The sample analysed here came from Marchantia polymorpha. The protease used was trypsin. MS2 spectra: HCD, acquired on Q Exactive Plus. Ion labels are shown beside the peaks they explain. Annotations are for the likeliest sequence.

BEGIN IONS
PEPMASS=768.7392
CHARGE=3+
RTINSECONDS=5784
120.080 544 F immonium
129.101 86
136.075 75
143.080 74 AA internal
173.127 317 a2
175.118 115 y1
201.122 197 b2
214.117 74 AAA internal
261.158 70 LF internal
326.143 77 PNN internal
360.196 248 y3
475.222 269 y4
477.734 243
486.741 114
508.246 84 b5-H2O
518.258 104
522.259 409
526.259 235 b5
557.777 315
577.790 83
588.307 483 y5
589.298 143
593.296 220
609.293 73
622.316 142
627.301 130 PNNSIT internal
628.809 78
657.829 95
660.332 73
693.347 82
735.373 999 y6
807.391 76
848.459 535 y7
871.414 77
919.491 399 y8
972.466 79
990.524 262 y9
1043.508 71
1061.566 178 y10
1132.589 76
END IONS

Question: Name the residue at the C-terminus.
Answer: R = arginine.

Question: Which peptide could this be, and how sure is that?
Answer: TVPNNSITPTFAAAALFIDNAR - near certain

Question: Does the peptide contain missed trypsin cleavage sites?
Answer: Zero missed sites.

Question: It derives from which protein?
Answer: Glucose-6-phosphate 1-dehydrogenase (AXG93_3893s1350, A0A176WCP8), residues 432 to 453 (not unique: other genes encoding it, 1).